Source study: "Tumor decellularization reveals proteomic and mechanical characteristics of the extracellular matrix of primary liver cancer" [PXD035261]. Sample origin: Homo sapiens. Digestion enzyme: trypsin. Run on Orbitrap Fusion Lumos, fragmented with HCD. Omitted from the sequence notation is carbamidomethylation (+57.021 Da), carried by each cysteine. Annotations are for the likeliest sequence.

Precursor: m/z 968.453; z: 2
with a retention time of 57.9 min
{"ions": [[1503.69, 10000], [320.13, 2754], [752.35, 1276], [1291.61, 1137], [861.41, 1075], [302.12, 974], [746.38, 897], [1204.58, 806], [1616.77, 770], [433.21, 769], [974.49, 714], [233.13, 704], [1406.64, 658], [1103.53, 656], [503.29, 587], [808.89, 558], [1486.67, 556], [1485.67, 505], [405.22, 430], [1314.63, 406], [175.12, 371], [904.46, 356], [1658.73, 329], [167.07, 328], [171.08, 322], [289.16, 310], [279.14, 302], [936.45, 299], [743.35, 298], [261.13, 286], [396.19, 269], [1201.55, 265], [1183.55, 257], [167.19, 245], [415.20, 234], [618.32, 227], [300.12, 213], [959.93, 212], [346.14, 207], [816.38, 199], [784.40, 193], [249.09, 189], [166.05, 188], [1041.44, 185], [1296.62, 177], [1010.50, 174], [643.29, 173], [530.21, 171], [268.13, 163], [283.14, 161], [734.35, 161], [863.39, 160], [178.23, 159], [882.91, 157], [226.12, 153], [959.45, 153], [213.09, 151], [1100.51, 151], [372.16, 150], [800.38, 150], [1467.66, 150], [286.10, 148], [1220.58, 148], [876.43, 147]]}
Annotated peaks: 175.12: y1 +R, 289.16: y2 +N, 503.29: y4 +TI, 618.32: y5 +D, 746.38: y6 +Q, 861.41: y7 +D, 974.49: y8 +I, 1103.53: y9 +E, 1204.58: y10 +T, 1291.61: y11 +S, 1406.64: y12 +D, 1503.69: y13 +P, 752.35: y13 2+, 1616.77: y14 +L, 808.89: y14 2+, 320.13: b3 +ATM[+15.9949], 433.21: b4 +L, 1485.67: y13-H2O, 1486.67: y13-NH3, 743.35: y13-H2O 2+, 800.38: y14-NH3 2+, 302.12: b3-H2O, 415.20: b4-H2O, 405.22: a4, 936.45: prec-CH4SO 2+, 959.45: prec-H2O 2+, 959.93: prec-NH3 2+, 213.09: int. PD, 233.13: int. M[+15.9949]L-CO, 249.09: int. TM[+15.9949], 261.13: int. M[+15.9949]L, 300.12: int. PDS, 530.21: int. PDSTE, 643.29: int. PDSTEI
Likeliest peptide: ATM[+15.9949]LPDSTEIDQDTINR
Conf.: confident
Other possibilities: none
Mods: oxidation on M3 | Intensity explained: 82% | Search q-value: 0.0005 | Organism: Homo sapiens | Specificity: one end was not made by the enzyme | Residues the ladder does not order: A1-M3, T14-I15